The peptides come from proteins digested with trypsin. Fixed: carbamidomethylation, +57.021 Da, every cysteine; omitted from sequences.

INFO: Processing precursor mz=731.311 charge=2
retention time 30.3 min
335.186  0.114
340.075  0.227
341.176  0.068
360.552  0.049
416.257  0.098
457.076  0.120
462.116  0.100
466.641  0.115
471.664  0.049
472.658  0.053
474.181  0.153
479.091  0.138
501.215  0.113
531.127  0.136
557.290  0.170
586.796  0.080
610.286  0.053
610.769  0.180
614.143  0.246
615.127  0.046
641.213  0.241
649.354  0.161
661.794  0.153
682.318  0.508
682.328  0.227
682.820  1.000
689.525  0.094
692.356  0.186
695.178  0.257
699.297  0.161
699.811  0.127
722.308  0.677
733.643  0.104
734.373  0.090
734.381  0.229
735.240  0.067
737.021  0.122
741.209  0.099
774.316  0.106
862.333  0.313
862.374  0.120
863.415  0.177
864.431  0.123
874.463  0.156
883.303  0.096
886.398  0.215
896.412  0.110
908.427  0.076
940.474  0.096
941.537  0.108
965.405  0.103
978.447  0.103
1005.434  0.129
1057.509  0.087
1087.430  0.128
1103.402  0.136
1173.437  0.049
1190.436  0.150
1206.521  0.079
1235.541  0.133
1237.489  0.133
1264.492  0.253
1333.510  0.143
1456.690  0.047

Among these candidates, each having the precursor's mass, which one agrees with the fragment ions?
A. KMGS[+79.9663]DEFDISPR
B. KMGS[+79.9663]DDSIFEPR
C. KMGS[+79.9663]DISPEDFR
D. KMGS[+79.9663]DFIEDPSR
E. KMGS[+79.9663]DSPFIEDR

Answer: A

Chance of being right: 0.99
Peak identities: 501.215 (b5-98), 682.318 (prec-98(2+)), 722.308 (prec-18(2+)), 734.381 (y6), 863.415 (y7), 978.447 (y8), 1005.434 (b9-98), 1103.402 (b9), 1190.436 (b10), 1235.541 (y11-98), 1333.510 (y11)